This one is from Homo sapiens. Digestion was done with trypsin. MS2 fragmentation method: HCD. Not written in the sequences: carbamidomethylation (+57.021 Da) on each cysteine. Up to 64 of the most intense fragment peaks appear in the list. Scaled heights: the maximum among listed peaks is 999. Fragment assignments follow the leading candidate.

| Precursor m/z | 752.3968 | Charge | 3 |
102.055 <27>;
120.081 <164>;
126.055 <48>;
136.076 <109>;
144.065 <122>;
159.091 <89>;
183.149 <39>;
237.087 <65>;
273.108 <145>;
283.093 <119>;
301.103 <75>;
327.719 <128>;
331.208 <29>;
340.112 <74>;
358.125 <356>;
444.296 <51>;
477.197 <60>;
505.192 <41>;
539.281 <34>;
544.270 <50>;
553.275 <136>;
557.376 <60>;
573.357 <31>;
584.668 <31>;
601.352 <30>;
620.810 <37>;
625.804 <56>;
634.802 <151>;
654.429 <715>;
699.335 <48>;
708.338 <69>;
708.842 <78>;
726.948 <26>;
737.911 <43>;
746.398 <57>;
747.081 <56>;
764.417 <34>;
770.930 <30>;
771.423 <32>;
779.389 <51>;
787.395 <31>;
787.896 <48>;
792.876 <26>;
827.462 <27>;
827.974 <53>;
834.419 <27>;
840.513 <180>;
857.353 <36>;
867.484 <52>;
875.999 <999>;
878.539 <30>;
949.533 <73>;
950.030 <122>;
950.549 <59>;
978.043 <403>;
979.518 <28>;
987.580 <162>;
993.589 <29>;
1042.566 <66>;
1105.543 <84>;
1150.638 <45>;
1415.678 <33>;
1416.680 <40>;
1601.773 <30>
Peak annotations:
y(3) +VGR	331.208
y(4) +L	444.296
y(5) +L	557.376
y(6) +P	654.429
y(6)(2+)	327.719
y(7) +W	840.513
y(8) +F	987.580
y(9) +Y	1150.638
y(12)(2+) +RPH	770.930
y(14)(2+) +PI	875.999
y(15)(2+) +F	949.533
y(16)(2+) +G	978.043
y(17)(2+) +E	1042.566
b(2) +(ac)-EE	301.103
b(3) +G	358.125
b(4) +F	505.192
b(9)	1105.543
b(9)(2+)	553.275
b(10)(2+) +Y	634.802
b(11) +F	1415.678
b(11)(2+)	708.338
y(14)-NH3(2+)	867.484
b(2)-H2O	283.093
b(3)-H2O	340.112
b(9)-H2O(2+)	544.270
b(10)-H2O(2+)	625.804
b(11)-H2O(2+)	699.335
a(1)	144.065
a(2)	273.108
a(4)	477.197
precursor-H2O(3+)	746.398
PIRPHY internal	764.417
imm E	102.055
imm F	120.081
imm Y	136.076
imm W	159.091
b(11)(2+) isotope	708.842
y(15)(2+) isotope	950.030
b(11) isotope	1416.680
Proposed peptides:
- (ac)-EEGFPIRPHYFWPLLVGR (99%)
Elemental formula: C110H155N27O25 | Calculated mass: 2254.1687 Da | Mass error: -0.1 ppm | Share of listed intensity explained: 85% | Backbone bonds with an ion: 12 of 17 | Taxon: Homo sapiens | Order not shown by the fragments: P5-I6, R7-H9, V16-R18